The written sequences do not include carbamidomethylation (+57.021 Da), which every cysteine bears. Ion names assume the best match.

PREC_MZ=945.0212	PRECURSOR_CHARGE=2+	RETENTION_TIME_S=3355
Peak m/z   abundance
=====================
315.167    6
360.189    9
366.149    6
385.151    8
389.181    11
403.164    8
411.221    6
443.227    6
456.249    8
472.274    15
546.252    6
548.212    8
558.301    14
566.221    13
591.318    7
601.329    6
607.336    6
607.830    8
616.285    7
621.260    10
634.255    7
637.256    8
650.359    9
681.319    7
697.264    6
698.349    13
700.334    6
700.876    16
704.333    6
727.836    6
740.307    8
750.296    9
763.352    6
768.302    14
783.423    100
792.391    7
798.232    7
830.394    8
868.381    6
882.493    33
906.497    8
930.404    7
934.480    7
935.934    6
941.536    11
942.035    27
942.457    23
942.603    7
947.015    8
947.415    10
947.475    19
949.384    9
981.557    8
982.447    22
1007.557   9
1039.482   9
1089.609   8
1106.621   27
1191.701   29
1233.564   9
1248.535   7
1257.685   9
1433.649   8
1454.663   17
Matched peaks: 783.423 y7 | 882.493 y8 | 981.557 y9 | 1191.701 y11 | 456.249 b4 | 698.349 b6 | 1007.557 b9 | 1106.621 b10 | 681.319 b6-NH3 | 1089.609 b10-NH3
Candidate sequences:
* LNLDQNPLVVPPDEVVK	very likely, 90%
PTMs: none
Molecular formula: C85H141N21O27
Error: -1.4 ppm
Backbone bonds with an ion: 5 of 16
Observed mass: 1888.028 Da

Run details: The biological material was derived from Arabidopsis thaliana. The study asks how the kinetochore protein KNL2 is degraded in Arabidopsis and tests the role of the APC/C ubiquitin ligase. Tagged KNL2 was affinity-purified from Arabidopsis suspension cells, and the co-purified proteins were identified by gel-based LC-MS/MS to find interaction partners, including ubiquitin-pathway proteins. The sample: extract: IgG bead affinity purification, in-gel tryptic digest. The digestion used trypsin. Instrument for these spectra: maXis.